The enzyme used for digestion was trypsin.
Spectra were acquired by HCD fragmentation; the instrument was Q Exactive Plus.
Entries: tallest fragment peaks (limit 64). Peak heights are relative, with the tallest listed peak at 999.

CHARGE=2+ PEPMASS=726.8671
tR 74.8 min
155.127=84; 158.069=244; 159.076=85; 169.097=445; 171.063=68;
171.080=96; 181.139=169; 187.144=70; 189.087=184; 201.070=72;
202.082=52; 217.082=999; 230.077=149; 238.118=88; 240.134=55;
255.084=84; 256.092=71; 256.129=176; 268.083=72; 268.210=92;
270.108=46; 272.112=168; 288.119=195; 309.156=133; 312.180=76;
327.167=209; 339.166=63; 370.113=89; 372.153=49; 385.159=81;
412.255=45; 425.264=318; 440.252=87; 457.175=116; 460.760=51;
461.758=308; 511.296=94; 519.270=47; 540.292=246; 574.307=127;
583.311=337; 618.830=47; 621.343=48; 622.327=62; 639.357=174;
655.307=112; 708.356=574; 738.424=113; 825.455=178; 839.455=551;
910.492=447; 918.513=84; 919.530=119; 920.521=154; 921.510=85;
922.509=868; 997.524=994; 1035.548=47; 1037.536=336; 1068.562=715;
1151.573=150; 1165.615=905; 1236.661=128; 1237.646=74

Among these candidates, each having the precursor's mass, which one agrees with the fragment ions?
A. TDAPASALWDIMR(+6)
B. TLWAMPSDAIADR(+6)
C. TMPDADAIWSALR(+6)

Candidate A, TDAPASALWDIMR(+6). Matched b and y ions: 14 for A, 1 for B and 1 for C.

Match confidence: 0.99
Marked peaks:
mz,ion
159.076,internal AS
169.097,internal AP
181.139,y1
189.087,a2
217.082,b2
238.118,internal PAS-H2O
240.134,internal APA
256.129,internal PAS
270.108,b3-H2O
288.119,b3
312.180,y2
327.167,internal APAS
425.264,y3
440.252,internal PASAL
540.292,y4
574.307,y10-H2O^2+
583.311,y10^2+
618.830,y11^2+
708.356,y5-H2O
839.455,y6
910.492,y7
997.524,y8
1068.562,y9
1165.615,y10
1236.661,y11